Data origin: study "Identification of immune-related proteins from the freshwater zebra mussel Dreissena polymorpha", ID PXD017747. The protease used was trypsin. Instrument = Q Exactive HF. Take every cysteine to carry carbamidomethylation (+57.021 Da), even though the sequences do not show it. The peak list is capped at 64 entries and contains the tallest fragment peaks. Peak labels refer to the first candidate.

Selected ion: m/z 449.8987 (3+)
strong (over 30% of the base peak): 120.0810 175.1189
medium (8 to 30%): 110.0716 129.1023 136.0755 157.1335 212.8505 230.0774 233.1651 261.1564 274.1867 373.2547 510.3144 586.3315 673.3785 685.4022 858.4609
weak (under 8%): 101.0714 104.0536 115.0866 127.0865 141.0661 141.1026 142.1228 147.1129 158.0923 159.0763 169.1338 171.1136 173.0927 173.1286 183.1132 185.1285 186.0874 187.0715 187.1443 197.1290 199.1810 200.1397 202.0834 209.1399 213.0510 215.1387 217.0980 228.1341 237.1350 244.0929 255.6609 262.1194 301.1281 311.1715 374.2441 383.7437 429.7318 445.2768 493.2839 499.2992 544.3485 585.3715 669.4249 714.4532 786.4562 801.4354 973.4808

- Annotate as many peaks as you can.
  y1 175.1189, y2 274.1867, y3 373.2547, y4 510.3144, y4++ 255.6609, y5 673.3785, y6 801.4354, y7 858.4609, y7++ 429.7318, y8 973.4808, b2 261.1564, y1-NH3 158.0923, y4-NH3 493.2839, a2 233.1651, internal GQ 186.0874, internal ND-CO 202.0834, internal HV-CO 209.1399, internal ND 230.0774, internal HV 237.1350, internal FN 262.1194, internal YH 301.1281, Q immonium 101.0714, H immonium 110.0716, F immonium 120.0810, Y immonium 136.0755

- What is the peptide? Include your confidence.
  LFNDGQYHVVR [99%]